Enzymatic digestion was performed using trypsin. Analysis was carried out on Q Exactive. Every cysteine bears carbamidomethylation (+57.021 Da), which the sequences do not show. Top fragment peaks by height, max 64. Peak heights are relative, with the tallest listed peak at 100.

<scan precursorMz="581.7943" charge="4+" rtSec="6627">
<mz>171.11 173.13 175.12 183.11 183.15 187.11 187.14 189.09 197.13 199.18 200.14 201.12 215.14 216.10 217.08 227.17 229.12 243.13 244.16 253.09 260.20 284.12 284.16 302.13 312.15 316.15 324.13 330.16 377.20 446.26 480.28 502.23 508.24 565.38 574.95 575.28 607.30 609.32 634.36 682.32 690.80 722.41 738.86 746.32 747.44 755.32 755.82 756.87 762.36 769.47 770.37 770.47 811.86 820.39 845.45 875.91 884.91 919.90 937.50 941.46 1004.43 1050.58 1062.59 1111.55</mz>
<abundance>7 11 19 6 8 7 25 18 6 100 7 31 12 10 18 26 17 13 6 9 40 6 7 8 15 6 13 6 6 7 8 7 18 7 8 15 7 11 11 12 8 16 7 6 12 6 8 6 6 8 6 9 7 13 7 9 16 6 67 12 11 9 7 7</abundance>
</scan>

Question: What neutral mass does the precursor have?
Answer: With 1.00728 as the proton mass, (m/z − 1.00728) × 4 = 2323.148 Da.

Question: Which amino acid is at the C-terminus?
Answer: Lysine, symbol K.

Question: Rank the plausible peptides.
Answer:
1. LLDTLEYIHDHEYVHADIK: 99%

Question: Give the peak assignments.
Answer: y2 = 260.20, y4 = 446.26, y7 = 845.45, y9 = 1111.55, y11 2+ = 682.32, y12 2+ = 738.86, y13 2+ = 820.39, y14 2+ = 884.91, y15 2+ = 941.46, b2 = 227.17, b10 2+ = 607.30, y14-H2O 2+ = 875.91, a2 = 199.18, int(LDT-H2O) = 312.15, int(HAD) = 324.13, int(LDT) = 330.16
Likely also present: LLSQIEGYLK (2+), giving y4 = 480.28, y5 = 609.32, y6 = 722.41, y8 = 937.50, y9 = 1050.58